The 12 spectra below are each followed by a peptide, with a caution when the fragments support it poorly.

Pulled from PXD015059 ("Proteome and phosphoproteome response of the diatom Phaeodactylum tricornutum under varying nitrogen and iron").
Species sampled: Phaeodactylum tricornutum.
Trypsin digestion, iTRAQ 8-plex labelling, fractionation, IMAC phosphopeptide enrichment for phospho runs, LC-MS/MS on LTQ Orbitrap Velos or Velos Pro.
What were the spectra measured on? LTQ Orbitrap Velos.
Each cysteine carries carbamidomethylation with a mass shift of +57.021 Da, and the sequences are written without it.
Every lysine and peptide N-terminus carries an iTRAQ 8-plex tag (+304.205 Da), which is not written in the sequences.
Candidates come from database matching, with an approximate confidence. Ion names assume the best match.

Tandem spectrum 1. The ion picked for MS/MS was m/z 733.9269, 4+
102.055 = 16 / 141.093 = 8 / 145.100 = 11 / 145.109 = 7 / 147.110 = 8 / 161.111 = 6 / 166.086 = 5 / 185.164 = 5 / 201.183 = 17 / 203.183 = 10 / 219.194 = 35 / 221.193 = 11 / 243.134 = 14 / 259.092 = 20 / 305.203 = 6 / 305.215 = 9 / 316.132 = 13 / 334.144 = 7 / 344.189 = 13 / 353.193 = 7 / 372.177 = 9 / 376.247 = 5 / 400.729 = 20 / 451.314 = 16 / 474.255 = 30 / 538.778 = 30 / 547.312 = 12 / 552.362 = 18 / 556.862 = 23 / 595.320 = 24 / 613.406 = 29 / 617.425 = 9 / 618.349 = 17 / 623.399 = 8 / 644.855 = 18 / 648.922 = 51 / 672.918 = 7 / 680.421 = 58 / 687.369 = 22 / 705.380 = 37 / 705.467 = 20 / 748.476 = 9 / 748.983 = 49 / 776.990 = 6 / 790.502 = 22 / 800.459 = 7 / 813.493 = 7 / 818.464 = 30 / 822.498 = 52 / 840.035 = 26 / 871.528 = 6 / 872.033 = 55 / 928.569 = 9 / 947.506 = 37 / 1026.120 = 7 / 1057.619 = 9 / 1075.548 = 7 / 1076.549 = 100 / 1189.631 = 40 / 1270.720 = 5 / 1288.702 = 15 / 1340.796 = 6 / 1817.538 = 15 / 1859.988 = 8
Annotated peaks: 451.31 y1+ +K, 552.36 y2+ +T, 623.40 y3+ +A, 680.42 y4+ +G, 556.86 y5++ +K, 613.41 y6++ +L, 648.92 y7++ +A, 705.47 y8++ +L, 748.98 y9++ +S, 822.50 y10++ +M[+15.9949], 872.03 y11++ +V, 928.57 y12++ +I, 1057.62 y14++ +EE, 376.25 b1+ +A, 547.31 b3+ +GN, 618.35 b4+ +A, 705.38 b5+ +S, 818.46 b6+ +L, 947.51 b7+ +E, 1076.55 b8+ +E, 1189.63 b9+ +I, 1288.70 b10+ +V, 790.50 y10-CH4SO++, 813.49 y10-H2O++, 840.04 y11-CH4SO++, 687.37 b5-H2O+, 800.46 b6-H2O+, 243.13 internal-LE, 259.09 internal-EE, 316.13 internal-VM[+15.9949]S-H2O, 334.14 internal-VM[+15.9949]S, 372.18 internal-LEE, 617.43 internal-ALK, 102.06 immonium E, 305.22 intact tag
Best candidate: AGNASLEEIVM[+15.9949]SLALKGATK via the M+1 peak
Confidence: 99%
Intensity explained: 71%

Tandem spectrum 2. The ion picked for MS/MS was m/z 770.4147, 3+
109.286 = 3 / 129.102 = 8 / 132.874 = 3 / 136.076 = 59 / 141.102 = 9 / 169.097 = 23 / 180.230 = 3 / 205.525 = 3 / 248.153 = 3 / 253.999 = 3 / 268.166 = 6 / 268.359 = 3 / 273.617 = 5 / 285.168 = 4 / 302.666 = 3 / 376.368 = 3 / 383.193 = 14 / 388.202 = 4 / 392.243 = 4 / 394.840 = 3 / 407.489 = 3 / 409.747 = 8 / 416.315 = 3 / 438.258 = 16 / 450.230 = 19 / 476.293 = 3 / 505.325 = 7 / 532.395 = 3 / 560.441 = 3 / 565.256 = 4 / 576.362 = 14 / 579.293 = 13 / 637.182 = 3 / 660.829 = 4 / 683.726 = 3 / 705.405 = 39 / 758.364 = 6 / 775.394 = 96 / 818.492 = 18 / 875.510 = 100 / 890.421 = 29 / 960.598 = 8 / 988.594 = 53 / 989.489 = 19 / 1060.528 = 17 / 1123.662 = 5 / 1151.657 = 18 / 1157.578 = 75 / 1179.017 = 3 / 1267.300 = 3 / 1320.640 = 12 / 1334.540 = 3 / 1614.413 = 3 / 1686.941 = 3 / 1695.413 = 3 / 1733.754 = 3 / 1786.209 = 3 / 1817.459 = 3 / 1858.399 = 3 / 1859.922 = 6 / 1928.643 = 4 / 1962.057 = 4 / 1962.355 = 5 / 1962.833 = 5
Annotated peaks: 450.23 y4+, 565.26 y5+ +D, 775.39 y7+ +PL, 388.20 y7++, 890.42 y8+ +D, 989.49 y9+ +V, 1060.53 y10+ +A, 1157.58 y11+ +P, 579.29 y11++, 1320.64 y12+ +Y, 660.83 y12++, 392.24 b1+ +S, 505.33 b2+ +I, 576.36 b3+ +A, 705.41 b4+ +E, 818.49 b5+ +L, 875.51 b6+ +G, 988.59 b7+ +I, 1151.66 b8+ +Y, 758.36 y7-NH3+, 960.60 a7+, 1123.66 a8+, 141.10 internal-PA-CO, 169.10 internal-PA, 268.17 internal-PAV, 383.19 internal-PAVD, 136.08 immonium Y
Best candidate: SIAELGIYPAVDPLDSTSR via the M+1 peak
Confidence: 99%
Intensity explained: 82%

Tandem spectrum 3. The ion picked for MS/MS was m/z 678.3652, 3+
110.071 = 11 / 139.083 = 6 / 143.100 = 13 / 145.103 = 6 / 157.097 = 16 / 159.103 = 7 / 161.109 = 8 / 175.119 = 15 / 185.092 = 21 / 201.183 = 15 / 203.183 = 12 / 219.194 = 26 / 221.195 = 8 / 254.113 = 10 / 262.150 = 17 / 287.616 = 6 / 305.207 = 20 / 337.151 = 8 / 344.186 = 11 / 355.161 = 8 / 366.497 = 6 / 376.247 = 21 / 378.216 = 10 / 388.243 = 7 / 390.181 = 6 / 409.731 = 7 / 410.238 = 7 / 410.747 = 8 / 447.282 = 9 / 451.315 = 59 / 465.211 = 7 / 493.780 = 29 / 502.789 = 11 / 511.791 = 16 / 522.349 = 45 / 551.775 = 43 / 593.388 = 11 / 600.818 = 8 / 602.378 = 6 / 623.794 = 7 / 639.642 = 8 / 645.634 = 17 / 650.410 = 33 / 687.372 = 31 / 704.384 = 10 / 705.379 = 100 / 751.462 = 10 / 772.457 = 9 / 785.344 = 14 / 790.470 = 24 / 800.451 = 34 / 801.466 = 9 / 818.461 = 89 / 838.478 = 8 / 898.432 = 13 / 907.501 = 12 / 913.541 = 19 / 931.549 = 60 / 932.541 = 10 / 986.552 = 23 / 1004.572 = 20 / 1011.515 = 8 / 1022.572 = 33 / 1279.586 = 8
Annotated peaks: 451.32 y1+ +K, 522.35 y2+ +A, 593.39 y3+ +A, 650.41 y4+ +G, 751.46 y5+ +T, 838.48 y6+ +S, 1022.57 y8+ +PS, 511.79 y8++, 376.25 b1+ +A, 447.28 b2+ +A, 785.34 b5+ +S[+79.9663]GN, 898.43 b6+ +I, 1011.52 b7+ +I, 410.75 y6-H2O++, 907.50 y7-H2O+, 1004.57 y8-H2O+, 502.79 y8-H2O++, 687.37 b5-H3PO4+, 800.45 b6-H3PO4+, 913.54 b7-H3PO4+, 305.21 intact tag, 801.47 b6-H3PO4+ 13C
Best candidate: AAS[+79.9663]GNIIPSSTGAAK
Confidence: 80%
Alternatives: AASGNIIPS[+79.9663]STGAAK 10%

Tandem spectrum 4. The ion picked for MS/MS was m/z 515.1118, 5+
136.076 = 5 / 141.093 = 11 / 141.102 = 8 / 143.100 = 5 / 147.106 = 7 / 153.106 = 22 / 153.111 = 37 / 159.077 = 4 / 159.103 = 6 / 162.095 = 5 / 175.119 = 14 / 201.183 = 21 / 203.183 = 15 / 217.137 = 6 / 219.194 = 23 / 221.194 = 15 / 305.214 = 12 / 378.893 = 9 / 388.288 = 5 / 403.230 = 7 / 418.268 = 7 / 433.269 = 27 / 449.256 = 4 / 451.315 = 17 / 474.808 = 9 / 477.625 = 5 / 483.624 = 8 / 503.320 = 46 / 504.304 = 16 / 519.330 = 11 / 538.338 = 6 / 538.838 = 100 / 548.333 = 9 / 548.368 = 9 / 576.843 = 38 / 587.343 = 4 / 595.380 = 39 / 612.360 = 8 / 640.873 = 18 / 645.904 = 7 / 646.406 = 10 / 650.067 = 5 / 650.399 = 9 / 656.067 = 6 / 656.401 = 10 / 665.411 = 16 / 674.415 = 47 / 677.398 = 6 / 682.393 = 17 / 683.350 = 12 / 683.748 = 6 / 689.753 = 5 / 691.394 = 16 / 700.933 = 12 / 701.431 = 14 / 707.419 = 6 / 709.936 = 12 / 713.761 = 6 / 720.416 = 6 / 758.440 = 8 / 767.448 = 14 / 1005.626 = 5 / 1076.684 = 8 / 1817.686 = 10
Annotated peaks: 175.12 y1+ +R, 403.23 y3+ +VE, 418.27 y4++ +K, 474.81 y5++ +L, 1005.63 y6+ +G, 503.32 y6++, 538.84 y7++ +A, 595.38 y8++ +I, 645.90 y9++ +T, 674.42 y10++ +G, 709.94 y11++ +A, 767.45 y12++ +D, 656.07 y13+++ +K, 689.75 y14+++ +T, 433.27 b1+ +Q, 504.30 b2+ +A, 519.33 b4++ +TK, 576.84 b5++ +D, 612.36 b6++ +A, 640.87 b7++ +G, 691.39 b8++ +T, 665.41 y10-H2O++, 700.93 y11-H2O++, 758.44 y12-H2O++, 587.34 b3-H2O+, 682.39 b8-H2O++, 159.08 internal-GT, 548.33 internal-KD, 720.42 internal-ATKD, 305.21 intact tag, 646.41 y9++ 13C, 656.40 y13+++ 13C, 701.43 y11-H2O++ 13C
Best candidate: QATKDAGTIAGLKVER via the M+1 peak
Confidence: 99%
Intensity explained: 64%

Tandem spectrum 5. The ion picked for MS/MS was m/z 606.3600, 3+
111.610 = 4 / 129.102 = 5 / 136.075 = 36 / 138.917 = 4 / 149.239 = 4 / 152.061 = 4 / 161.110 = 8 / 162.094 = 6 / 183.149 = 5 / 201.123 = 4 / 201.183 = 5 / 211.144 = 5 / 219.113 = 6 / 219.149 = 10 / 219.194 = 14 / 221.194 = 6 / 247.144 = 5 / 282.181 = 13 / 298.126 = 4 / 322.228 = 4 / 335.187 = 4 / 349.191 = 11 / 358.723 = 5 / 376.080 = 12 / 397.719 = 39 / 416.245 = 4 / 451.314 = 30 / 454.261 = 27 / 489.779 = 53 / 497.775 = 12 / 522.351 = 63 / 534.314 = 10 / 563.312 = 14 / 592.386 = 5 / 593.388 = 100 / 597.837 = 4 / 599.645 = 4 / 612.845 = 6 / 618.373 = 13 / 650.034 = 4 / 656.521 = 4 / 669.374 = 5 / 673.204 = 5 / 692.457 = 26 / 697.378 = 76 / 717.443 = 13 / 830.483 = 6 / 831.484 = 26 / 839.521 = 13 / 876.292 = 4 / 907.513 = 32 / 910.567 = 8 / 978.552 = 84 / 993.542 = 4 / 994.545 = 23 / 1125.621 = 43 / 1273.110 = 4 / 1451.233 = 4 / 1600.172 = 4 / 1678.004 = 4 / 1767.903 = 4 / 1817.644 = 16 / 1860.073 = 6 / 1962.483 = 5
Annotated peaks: 451.31 y1+ +K, 522.35 y2+ +A, 593.39 y3+ +A, 692.46 y4+ +V, 839.52 y5+ +F, 910.57 y6+ +A, 534.31 b3+ +ATG, 697.38 b4+ +Y, 907.51 b6+ +PL, 978.55 b7+ +A, 1125.62 b8+ +F, 669.37 a4+, 183.15 internal-PL-CO, 211.14 internal-PL, 219.11 internal-AF, 219.15 internal-FV-CO, 247.14 internal-FV, 282.18 internal-PLA, 136.08 immonium Y
Best candidate: ATGYPLAFVAAK
Confidence: 99%
Intensity explained: 58%

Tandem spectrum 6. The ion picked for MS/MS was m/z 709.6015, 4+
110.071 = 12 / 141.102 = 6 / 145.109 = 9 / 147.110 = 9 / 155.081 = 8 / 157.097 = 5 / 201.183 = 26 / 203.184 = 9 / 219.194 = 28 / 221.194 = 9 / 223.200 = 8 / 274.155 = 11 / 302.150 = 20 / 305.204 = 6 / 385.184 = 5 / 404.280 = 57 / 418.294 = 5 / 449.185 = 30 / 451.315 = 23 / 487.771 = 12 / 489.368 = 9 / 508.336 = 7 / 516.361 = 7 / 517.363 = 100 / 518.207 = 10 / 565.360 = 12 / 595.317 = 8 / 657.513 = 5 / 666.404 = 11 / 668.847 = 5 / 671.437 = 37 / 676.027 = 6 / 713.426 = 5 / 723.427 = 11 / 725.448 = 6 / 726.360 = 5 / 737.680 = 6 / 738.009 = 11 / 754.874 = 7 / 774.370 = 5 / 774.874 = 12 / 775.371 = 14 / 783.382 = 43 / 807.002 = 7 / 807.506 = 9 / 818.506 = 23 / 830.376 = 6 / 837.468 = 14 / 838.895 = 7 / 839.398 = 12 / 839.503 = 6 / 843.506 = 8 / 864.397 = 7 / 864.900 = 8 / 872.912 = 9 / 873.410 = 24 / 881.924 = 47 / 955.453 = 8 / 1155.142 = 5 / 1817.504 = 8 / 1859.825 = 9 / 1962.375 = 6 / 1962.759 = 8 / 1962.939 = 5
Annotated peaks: 451.32 y1+ +K, 508.34 y2+ +G, 565.36 y3+ +G, 666.40 y4+ +T, 723.43 y5+ +G, 837.47 y6+ +N, 487.77 y7++ +H, 595.32 y9++ +TN, 668.85 y10++ +F, 726.36 y11++ +D, 754.87 y12++ +G, 783.38 y13++ +G, 404.28 b1+ +V, 517.36 b2+ +I, 774.37 y13-H2O++, 774.87 y13-NH3++, 838.90 y14-NH3++, 489.37 a2+, 110.07 immonium H, 775.37 y13-NH3++ 13C, 839.40 y14-NH3++ 13C
Best candidate: VIP[+15.9949]GFM[+15.9949]CQGGDFTNHNGTGGK via the M+1 peak
Confidence: 98%
Intensity explained: 44%

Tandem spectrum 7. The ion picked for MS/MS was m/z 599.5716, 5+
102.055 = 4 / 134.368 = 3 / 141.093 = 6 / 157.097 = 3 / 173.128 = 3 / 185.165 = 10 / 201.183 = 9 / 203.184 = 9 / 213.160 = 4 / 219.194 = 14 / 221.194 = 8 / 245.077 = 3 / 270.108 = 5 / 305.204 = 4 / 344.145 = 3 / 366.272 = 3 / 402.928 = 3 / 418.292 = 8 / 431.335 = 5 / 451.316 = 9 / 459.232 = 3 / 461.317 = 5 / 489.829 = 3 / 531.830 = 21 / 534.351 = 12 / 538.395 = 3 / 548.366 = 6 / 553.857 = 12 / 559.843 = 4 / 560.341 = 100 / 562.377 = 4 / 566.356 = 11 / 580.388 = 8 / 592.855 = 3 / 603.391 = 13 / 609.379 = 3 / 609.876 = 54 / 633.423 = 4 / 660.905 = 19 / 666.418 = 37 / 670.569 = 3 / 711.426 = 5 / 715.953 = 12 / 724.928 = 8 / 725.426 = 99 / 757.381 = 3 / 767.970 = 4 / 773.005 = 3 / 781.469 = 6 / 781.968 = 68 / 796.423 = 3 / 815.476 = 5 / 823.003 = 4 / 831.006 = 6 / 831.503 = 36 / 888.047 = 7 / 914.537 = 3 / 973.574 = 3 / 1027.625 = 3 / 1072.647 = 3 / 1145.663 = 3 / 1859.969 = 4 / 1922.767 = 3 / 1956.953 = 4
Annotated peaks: 451.32 y1+ +K, 548.37 y2+ +P, 531.83 y7++, 560.34 y8++ +G, 609.88 y9++ +V, 666.42 y10++ +L, 715.95 y11++ +V, 418.29 b1+ +I, 461.32 b3++ +AK, 489.83 b4++ +G, 553.86 b5++ +Q, 603.39 b6++ +V, 660.91 b7++ +D, 725.43 b8++ +E, 781.97 b9++ +I, 831.50 b10++ +V, 888.05 b11++ +L, 157.10 internal-VG, 185.17 internal-IV-CO, 213.16 internal-IV, 245.08 internal-DE, 344.15 internal-VDE, 102.06 immonium E
Best candidate: IAKGQVDEIVLVGGSTRIPK via the M+1 peak
Confidence: 99%
Intensity explained: 73%

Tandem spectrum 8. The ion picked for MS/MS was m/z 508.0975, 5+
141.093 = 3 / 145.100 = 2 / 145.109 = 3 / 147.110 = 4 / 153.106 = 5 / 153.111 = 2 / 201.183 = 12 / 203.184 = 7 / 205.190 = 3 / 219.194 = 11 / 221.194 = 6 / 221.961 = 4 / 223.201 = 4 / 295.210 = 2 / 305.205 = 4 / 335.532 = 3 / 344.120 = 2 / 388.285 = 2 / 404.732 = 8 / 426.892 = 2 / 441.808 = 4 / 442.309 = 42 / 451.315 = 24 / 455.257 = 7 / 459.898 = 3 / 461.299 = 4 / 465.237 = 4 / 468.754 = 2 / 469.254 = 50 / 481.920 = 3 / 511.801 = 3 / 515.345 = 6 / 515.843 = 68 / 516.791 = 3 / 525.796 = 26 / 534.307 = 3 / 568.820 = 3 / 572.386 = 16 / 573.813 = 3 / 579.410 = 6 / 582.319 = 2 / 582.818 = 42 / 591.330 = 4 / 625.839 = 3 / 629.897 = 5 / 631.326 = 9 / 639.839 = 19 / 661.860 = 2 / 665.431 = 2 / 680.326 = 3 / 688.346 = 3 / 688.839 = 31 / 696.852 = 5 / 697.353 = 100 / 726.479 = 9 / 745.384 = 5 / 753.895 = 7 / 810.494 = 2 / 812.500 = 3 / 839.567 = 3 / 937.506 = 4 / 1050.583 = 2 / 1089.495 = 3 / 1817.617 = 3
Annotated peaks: 451.32 y1+ +K, 442.31 y2++ +K, 295.21 y2+++, 515.84 y3++ +F, 572.39 y4++ +L, 629.90 y5++ +D, 404.73 b4++, 937.51 b5+ +E, 469.25 b5++, 1050.58 b6+ +L, 525.80 b6++, 582.82 b7++ +N, 639.84 b8++ +N, 697.35 b9++ +D, 753.90 b10++ +L, 516.79 b6-H2O++, 573.81 b7-H2O++, 631.33 b8-NH3++, 688.35 b9-H2O++, 688.84 b9-NH3++, 745.38 b10-NH3++, 344.12 internal-NND
Best candidate: ARFEELNNDLFKK
Confidence: 99%
Intensity explained: 73%

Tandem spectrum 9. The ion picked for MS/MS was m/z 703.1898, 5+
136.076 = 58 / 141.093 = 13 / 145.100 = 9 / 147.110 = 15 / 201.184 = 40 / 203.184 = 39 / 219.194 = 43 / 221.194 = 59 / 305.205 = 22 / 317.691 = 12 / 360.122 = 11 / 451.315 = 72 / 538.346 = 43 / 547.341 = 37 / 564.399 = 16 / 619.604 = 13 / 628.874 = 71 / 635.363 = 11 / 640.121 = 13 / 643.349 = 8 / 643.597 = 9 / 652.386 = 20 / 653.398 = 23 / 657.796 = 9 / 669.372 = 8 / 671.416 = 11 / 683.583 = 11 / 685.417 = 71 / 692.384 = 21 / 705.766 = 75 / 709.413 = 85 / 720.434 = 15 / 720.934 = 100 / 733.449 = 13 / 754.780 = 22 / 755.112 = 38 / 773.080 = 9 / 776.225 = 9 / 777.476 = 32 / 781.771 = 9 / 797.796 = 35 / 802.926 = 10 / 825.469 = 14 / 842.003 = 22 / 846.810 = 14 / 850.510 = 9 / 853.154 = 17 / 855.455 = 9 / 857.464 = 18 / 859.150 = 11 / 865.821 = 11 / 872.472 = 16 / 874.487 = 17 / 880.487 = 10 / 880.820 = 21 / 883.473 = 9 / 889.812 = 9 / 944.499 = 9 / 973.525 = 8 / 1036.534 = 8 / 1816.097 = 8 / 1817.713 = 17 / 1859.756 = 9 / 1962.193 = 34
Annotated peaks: 451.32 y1+ +K, 538.35 y2+ +S, 652.39 y3+ +N, 709.41 y4+ +G, 872.47 y5+ +Y, 973.53 y6+ +T, 547.34 b5++, 628.87 b6++ +Y, 685.42 b7++ +I, 720.93 b8++ +A, 777.48 b9++ +L, 842.00 b10++ +E, 705.77 b11+++ +K, 754.78 b12+++ +M[+15.9949], 797.80 b13+++ +E, 846.81 b14+++ +M[+15.9949], 880.49 b15+++ +T, 635.36 y3-NH3+, 317.69 y3-H2O++, 692.38 y4-NH3+, 855.46 y5-NH3+, 136.08 immonium Y, 653.40 y3+ 13C, 755.11 b12+++ 13C, 880.82 b15+++ 13C
Best candidate: LKGGEYIALEKM[+15.9949]EM[+15.9949]TYGNSK via the M+1 peak
Confidence: 99%
Intensity explained: 60%

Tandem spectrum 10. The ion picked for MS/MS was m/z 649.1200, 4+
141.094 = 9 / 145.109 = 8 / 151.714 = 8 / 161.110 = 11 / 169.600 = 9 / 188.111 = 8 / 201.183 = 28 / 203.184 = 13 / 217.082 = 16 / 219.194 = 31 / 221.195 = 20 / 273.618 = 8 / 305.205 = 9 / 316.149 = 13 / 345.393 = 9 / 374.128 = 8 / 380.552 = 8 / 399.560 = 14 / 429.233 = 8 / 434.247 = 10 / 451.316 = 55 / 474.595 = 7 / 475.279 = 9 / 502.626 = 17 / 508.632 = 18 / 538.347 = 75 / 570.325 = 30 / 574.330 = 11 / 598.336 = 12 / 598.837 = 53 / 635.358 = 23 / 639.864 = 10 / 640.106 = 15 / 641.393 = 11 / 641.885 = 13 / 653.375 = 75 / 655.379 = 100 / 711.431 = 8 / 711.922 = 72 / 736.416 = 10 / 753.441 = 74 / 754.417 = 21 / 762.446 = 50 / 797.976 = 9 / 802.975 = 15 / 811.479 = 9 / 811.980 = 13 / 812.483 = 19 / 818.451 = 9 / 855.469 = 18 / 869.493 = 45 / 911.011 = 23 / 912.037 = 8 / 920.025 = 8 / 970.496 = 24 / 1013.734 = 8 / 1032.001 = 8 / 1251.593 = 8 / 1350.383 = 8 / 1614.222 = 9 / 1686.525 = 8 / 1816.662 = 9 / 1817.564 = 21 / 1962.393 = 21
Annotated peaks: 451.32 y1+ +K, 538.35 y2+ +S, 653.38 y3+ +D, 754.42 y4+ +T, 855.47 y5+ +T, 970.50 y6+ +D, 570.33 b5++, 598.84 b6++ +G, 655.38 b7++ +I, 711.92 b8++ +L, 762.45 b9++ +T, 811.98 b10++ +V, 869.49 b11++ +D, 920.03 b12++ +T, 635.36 y3-H2O+, 736.42 y4-H2O+, 753.44 b9-H2O++, 802.98 b10-H2O++, 911.01 b12-H2O++, 217.08 internal-DT, 316.15 internal-TVD, 429.23 internal-LTVD, 812.48 b10++ 13C
Best candidate: EASKDGILTVDTTDSK via the M+1 peak
Confidence: 99%
Intensity explained: 64%

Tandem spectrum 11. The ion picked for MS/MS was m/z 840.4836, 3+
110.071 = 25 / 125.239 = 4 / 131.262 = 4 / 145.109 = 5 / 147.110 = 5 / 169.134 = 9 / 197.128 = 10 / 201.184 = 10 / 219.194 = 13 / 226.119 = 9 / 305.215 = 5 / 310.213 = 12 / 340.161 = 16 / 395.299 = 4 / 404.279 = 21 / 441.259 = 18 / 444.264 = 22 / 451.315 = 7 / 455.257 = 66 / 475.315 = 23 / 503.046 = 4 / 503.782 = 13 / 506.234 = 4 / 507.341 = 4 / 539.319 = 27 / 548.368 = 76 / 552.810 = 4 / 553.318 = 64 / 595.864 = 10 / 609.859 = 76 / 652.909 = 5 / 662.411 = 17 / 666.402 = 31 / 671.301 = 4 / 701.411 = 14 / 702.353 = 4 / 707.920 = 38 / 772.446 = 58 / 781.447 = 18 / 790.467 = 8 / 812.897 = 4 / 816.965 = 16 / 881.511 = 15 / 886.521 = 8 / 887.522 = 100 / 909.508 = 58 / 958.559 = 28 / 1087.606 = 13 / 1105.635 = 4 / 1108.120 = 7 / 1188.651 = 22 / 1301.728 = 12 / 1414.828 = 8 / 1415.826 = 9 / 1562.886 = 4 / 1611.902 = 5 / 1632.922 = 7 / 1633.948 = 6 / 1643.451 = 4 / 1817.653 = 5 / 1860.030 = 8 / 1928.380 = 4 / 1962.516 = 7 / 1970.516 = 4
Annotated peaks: 451.32 y1+ +K, 548.37 y2+ +P, 662.41 y3+ +N, 790.47 y4+ +Q, 887.52 y5+ +P, 444.26 y5++, 958.56 y6+ +A, 1087.61 y7+ +E, 1188.65 y8+ +T, 1301.73 y9+ +L, 1414.83 y10+ +L, 707.92 y10++, 404.28 b1+ +V, 475.32 b2+ +A, 701.41 b4+ +PE, 772.45 b5+ +A, 909.51 b6+ +H, 455.26 b6++, 503.78 b7++ +P, 1105.64 b8+ +V, 553.32 b8++, 609.86 b9++ +L, 666.40 b10++ +L, 781.45 b12++ +TE, 1632.92 b13+ +A, 816.97 b13++, 881.51 a6+, 169.13 internal-PV-CO, 197.13 internal-PV, 226.12 internal-PQ, 310.21 internal-PVL, 340.16 internal-PQN, 110.07 immonium H, 305.22 intact tag, 1415.83 y10+ 13C, 1633.95 b13+ 13C
Best candidate: VAPEAHPVLLTEAPQNPK
Confidence: 99%
Intensity explained: 83%

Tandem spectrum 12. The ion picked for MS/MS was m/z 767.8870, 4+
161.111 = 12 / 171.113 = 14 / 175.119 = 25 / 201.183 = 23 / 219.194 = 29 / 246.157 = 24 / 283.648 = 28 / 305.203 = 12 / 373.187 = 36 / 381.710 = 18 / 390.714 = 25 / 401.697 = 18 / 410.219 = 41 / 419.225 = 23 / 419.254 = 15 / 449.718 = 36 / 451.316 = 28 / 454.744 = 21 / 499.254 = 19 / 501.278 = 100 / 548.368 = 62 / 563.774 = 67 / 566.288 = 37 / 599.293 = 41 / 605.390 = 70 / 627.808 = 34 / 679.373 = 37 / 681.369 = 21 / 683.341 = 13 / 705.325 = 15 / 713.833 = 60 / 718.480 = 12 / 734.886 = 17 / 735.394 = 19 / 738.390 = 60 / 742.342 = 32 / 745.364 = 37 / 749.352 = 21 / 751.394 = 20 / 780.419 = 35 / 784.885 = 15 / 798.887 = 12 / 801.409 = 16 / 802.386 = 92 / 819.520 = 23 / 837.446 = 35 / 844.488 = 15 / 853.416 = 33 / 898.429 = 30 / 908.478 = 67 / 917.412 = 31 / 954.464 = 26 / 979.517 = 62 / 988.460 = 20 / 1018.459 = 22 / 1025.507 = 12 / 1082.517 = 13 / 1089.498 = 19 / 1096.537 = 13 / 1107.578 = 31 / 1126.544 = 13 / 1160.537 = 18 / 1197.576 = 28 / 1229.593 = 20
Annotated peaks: 175.12 y1+ +R, 501.28 y4+ +PQT, 745.36 y6+ +PM[+15.9949], 373.19 y6++, 802.39 y7+ +G, 401.70 y7++, 917.41 y8+ +D, 1018.46 y9+ +T, 1089.50 y10+ +A, 1160.54 y11+ +A, 419.25 b1+ +N, 566.29 b2+ +M[+15.9949], 679.37 b3+ +I, 780.42 b4+ +T, 837.45 b5+ +G, 908.48 b6+ +A, 979.52 b7+ +A, 1107.58 b8+ +Q, 681.37 y6-CH4SO+, 738.39 y7-CH4SO+, 853.42 y8-CH4SO+, 954.46 y9-CH4SO+, 1025.51 y10-CH4SO+, 1096.54 y11-CH4SO+, 844.49 b6-CH4SO+
Best candidate: NM[+15.9949]ITGAAQM[+15.9949]DGGILVVAATDGPM[+15.9949]PQTR via the M+1 peak
Confidence: 80%
Alternatives: NM[+15.9949]ITGAAQM[+15.9949]DGGILVVAATDGP[+15.9949]MPQTR via the M+1 peak 15%